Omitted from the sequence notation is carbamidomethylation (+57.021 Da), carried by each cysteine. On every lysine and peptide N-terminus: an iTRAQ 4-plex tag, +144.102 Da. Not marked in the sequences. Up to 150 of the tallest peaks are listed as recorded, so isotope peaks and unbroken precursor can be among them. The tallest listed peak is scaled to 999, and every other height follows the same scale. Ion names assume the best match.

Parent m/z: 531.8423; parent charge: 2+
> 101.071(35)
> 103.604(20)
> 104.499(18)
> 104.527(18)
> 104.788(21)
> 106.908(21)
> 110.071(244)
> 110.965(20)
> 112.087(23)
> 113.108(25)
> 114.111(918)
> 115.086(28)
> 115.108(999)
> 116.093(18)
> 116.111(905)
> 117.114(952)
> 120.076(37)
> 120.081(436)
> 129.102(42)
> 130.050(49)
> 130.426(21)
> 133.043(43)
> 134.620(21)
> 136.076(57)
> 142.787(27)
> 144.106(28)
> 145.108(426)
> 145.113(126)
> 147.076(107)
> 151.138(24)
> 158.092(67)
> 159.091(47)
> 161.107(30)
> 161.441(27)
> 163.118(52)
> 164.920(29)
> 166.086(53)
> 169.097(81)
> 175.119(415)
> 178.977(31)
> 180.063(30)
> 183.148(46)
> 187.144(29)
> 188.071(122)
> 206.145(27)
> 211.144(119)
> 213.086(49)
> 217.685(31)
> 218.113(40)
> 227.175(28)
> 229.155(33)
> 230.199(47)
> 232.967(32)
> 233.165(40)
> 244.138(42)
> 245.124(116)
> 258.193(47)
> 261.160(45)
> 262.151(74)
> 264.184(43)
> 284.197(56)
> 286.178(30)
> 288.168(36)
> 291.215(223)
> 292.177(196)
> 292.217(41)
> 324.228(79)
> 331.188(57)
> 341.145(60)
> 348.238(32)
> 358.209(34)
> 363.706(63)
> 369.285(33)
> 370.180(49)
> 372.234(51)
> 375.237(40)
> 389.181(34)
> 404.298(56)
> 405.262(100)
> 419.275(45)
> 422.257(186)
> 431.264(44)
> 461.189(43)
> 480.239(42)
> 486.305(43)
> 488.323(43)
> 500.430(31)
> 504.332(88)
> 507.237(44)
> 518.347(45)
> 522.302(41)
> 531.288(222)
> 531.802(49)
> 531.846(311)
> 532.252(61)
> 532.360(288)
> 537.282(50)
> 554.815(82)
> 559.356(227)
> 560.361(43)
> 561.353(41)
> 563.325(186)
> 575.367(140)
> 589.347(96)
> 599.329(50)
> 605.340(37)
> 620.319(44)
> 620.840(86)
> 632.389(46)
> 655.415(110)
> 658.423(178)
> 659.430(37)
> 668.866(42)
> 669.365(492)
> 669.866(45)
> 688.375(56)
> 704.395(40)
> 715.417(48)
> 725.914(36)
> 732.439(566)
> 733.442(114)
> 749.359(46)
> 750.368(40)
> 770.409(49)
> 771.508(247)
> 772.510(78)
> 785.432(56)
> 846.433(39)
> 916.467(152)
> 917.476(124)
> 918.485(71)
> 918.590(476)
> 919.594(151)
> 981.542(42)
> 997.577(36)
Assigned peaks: y1 +R 175.119, y2 +S 262.151, y3 +I 375.237, y4 +L 488.323, y5 +A 559.356, y6 +V 658.423, y7 +L 771.508, b1 +F 292.177, b2 +L 405.262, b3 +V 504.332, b4 +A 575.367, y1-17 158.092, y2-18 244.138, y2-17 245.124, y3-17 358.209, a1 264.184, precursor^2+ 531.846, internal LVA 284.197, R-17 immonium 112.087, F immonium 120.081, intact tag 145.108, tag reporter 114.111, tag reporter 115.108, tag reporter 116.111, tag reporter 117.114, y5 M+1 560.361, y6 M+1 659.430, y7 M+1 772.510
Sequence: FLVALISR, 99%
Modifications: only the fixed ones; Calculated monoisotopic mass: 1061.6719 Da; Bonds covered: 7 of 7; Neutral mass: 1061.670 Da; Order not shown by the fragments: none

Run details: Species: Mus musculus. Sample conditions: material: sperm; itraq mix: Cmtm4 knockout and wild type. enzyme=trypsin. The peptides were measured on Q Exactive.